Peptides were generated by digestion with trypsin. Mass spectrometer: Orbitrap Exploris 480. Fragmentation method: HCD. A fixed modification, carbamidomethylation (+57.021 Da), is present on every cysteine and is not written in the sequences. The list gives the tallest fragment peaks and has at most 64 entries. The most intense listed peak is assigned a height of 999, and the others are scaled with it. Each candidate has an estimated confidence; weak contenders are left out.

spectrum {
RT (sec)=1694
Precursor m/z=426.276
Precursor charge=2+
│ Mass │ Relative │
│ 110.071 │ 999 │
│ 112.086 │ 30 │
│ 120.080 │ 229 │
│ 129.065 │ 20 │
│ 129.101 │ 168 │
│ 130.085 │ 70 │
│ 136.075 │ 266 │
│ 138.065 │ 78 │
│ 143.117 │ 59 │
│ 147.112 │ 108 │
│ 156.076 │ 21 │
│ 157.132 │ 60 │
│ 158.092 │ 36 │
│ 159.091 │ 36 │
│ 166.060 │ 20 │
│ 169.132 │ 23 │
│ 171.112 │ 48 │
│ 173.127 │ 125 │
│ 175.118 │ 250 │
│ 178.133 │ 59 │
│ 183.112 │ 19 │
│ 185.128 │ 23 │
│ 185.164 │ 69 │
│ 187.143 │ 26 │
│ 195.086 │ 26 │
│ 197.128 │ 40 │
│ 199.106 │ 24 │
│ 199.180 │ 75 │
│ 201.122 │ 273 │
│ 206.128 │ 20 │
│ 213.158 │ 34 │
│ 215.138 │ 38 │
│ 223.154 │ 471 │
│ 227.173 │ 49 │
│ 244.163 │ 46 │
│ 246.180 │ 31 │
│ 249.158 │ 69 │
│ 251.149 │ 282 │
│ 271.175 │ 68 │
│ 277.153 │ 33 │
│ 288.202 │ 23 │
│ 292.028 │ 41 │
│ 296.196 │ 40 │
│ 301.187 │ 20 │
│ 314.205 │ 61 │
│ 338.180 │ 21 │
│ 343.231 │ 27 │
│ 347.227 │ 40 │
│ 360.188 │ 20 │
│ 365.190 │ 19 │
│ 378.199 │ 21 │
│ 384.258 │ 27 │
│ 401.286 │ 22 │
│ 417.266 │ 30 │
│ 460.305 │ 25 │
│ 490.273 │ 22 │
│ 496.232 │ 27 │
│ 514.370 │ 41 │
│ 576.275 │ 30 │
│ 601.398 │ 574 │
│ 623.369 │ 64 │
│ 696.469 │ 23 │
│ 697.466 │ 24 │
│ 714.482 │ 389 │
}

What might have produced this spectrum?
HLSLILR
Match confidence: 99%

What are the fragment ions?
* 110.071 = imm H
* 112.086 = imm R-NH3
* 158.092 = y1-NH3
* 173.127 = int(LS-CO)
* 175.118 = y1
* 183.112 = int(LS-H2O)
* 199.180 = int(LI-CO)
* 201.122 = int(LS)
* 223.154 = a2
* 227.173 = int(LI)
* 251.149 = b2
* 271.175 = y2-NH3
* 288.202 = y2
* 296.196 = int(LSL-H2O)
* 314.205 = int(LSL)
* 338.180 = b3
* 384.258 = y3-NH3
* 401.286 = y3
* 417.266 = p-H2O^2
* 514.370 = y4
* 601.398 = y5
* 696.469 = y6-H2O
* 714.482 = y6

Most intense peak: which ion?
The ion imm H gives the peak at m/z 110.071; it corresponds to the immonium ion of histidine.

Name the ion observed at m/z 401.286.
The ion observed at m/z 401.286 is y3. It represents the last 3 residues (ILR), charge 1+.